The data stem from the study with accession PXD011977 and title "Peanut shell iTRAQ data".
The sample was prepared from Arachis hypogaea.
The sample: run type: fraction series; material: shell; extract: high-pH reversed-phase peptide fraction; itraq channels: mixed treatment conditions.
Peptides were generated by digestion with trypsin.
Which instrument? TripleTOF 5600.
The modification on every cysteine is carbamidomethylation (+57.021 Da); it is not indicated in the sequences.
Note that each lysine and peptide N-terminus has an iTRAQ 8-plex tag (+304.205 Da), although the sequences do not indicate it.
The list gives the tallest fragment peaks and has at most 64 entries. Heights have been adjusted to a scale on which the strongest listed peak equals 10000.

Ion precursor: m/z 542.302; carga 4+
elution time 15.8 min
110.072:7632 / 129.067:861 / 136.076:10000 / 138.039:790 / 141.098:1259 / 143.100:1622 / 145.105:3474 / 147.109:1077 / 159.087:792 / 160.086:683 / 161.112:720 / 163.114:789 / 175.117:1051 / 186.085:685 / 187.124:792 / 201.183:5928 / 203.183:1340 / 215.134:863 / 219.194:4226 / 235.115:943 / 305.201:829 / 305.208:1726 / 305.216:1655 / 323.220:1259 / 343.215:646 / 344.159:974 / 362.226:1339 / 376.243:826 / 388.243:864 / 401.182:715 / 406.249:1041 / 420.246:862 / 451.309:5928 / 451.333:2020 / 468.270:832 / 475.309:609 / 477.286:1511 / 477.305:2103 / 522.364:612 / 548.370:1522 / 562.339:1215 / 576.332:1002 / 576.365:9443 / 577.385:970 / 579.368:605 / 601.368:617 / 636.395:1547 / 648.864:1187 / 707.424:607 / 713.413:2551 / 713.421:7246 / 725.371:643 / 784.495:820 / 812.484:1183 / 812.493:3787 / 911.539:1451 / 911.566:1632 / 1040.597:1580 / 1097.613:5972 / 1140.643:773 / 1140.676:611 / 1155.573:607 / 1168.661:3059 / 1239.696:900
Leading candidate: TAVHVVEGAAGYAGQK
Match probability: 99%
Formula: C82[13C]14H156N26[15N]2O28 | Matched intensity: 51% | Backbone bonds with an ion: 13 of 15 | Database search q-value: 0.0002 | Source protein: Seed biotin-containing protein SBP65 (Ahy_A08g039893, A0A445BXM6) | Residues: 299-314 | Taxon: Arachis hypogaea | Neutral mass: 2165.179 Da | Residues the ladder does not order: T1-A2, Q15-K16
Assigned peaks: 579.368 y2 +QK, 636.395 y3 +G, 707.424 y4 +A, 477.305 b2 +TA, 576.365 b3 +V, 713.421 b4 +H, 812.493 b5 +V, 911.566 b6 +V, 1040.597 b7 +E, 1097.613 b8 +G, 1168.661 b9 +A, 1239.696 b10 +A, 648.864 b11++ +G, 562.339 y2-NH3, 548.370 a3, 784.495 a5, 129.067 internal-GA, 186.085 internal-GQ, 110.072 immonium H, 136.076 immonium Y